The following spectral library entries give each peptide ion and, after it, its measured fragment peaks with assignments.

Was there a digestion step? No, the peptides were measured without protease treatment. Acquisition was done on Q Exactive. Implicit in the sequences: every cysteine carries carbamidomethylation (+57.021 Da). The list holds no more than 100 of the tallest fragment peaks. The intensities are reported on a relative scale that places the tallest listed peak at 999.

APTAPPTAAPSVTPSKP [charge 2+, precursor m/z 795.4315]
141.097	22	?
141.102	168	a2
155.082	27	?
168.066	43	?
169.098	145	b2
181.098	63	internal PT-H2O
183.076	27	?
185.092	70	internal PS
195.113	27	internal PP
198.124	27	internal SK-H2O
199.108	119	internal PT
201.088	31	?
204.087	177	?
208.108	42	?
216.134	144	internal SK
226.118	61	?
234.123	47	?
237.390	30	?
244.166	38	y2
252.135	369	b3-H2O
270.145	350	b3
295.177	59	?
313.187	999	y3-H2O
313.204	50	?
323.171	211	b4-H2O
341.182	432	b4
367.198	123	internal PTAP
410.240	121	y4-H2O
414.234	136	internal TPSK
420.225	61	b5-H2O
428.251	216	y4
438.235	397	b5
509.270	48	?
521.271	45	?
529.297	38	y5
625.344	554	y13^2
697.391	121	y7-H2O
707.372	62	b8
721.389	70	?
725.386	56	?
742.527	59	?
760.402	46	b9-H2O
778.412	154	b9
804.428	224	?
812.449	232	y8
822.436	346	?
978.503	144	?
1134.620	139	y12-H2O
1151.530	52	?
1152.627	274	y12
1162.610	152	b13
1249.680	876	y13
P(correct): 99%